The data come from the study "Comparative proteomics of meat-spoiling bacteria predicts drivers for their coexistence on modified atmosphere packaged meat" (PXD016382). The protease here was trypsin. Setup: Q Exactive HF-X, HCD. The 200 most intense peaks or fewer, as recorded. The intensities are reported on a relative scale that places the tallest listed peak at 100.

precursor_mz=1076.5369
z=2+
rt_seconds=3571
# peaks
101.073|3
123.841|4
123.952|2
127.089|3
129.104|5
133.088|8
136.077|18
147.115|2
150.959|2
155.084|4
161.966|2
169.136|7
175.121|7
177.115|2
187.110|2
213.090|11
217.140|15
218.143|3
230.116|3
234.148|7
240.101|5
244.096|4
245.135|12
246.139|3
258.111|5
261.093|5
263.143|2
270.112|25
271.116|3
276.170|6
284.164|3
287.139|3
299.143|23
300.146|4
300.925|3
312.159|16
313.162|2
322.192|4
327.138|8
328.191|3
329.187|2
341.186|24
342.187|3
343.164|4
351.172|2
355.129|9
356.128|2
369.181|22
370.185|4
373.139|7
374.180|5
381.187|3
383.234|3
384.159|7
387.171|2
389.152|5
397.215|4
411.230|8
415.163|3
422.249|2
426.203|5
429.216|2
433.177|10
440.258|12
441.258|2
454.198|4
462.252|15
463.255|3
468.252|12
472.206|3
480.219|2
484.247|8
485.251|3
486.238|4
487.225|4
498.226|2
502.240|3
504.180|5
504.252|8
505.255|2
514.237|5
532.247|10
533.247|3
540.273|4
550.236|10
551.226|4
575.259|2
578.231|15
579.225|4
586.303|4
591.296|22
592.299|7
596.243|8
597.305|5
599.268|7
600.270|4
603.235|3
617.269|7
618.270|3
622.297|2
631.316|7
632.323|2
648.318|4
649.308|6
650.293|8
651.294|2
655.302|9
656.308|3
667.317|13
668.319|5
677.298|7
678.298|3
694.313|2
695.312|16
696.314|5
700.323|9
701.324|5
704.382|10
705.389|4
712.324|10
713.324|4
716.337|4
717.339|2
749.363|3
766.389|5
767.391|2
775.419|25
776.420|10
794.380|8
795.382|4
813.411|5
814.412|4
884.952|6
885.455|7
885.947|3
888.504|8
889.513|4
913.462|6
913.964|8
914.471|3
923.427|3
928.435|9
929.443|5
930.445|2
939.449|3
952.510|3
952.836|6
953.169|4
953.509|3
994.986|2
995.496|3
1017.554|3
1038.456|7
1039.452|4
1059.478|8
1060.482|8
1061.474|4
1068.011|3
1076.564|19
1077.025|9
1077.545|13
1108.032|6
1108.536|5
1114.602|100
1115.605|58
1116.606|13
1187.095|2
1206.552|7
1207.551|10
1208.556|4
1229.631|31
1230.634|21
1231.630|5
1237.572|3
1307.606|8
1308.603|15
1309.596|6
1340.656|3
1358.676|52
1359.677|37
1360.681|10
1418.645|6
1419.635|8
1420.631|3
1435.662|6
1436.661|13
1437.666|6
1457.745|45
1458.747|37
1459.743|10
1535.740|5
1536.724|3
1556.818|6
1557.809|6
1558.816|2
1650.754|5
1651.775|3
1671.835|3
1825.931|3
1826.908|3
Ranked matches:
- YYGPDVVEDPEIAIEWTR (confidence 90%)
Molecular formula: C99H142N22O32 | Theoretical neutral mass: 2151.0161 Da | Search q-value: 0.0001 | Source protein: Oligopeptidase F (pepF, A0AAW9K0X3) | Location: 498-515 | Order taken from the database: none
Annotated peaks:
ion	m/z
int(GP-CO)	127.089
imm Y	136.077
int(GP)	155.084
y1	175.121
int(PD)	213.090
int(GPD)	270.112
int(GPD) isotope	271.116
y2	276.170
a2	299.143
a2 isotope	300.146
int(PDV)	312.159
int(PDV) isotope	313.162
b2	327.138
int(VVE)	328.191
int(GPDV)	369.181
int(GPDV) isotope	370.185
b3	384.159
int(PDVV)	411.230
int(IEW)	429.216
int(YGPD)	433.177
y3	462.252
y3 isotope	463.255
int(PDVVE)	540.273
b5-H2O	578.231
y4	591.296
y4 isotope	592.299
b5	596.243
int(PDVVED)	655.302
int(PDVVED) isotope	656.308
a6	667.317
a6 isotope	668.319
b6-H2O	677.298
b6-H2O isotope	678.298
b6	695.312
b6 isotope	696.314
y5	704.382
y5 isotope	705.389
a7	766.389
a7 isotope	767.391
y6	775.419
y6 isotope	776.420
b7	794.380
b7 isotope	795.382
y15^2+	884.952
y15^2+ isotope	885.455
y7	888.504
y7 isotope	889.513
y16^2+	913.462
y16^2+ isotope	913.964
y16^2+ 2nd isotope	914.471
b8	923.427
y8	1017.554
b9	1038.456
b9 isotope	1039.452
precursor-NH3^2+	1068.011
y9	1114.602
y9 isotope	1115.605
y9 2nd isotope	1116.606
y10	1229.631
y10 isotope	1230.634
y10 2nd isotope	1231.630
y11-H2O	1340.656
y11	1358.676
y11 isotope	1359.677
y11 2nd isotope	1360.681
y12	1457.745
y12 isotope	1458.747
y12 2nd isotope	1459.743
y13	1556.818
y13 isotope	1557.809
y13 2nd isotope	1558.816
y14	1671.835
y16	1825.931
Likely interfering peptide: IMEQDVQTFMDLTDSYSK (2+, m/z 1076.00): y1 147.115, y2 234.148, b2 245.135, b3 374.180, y3 397.215, y4 484.247, b4 502.240, b5 617.269, y6 700.323, b6 716.337, y7 813.411, y8 928.435, y9 1059.478, y10 1206.552, y11 1307.606, y12 1435.662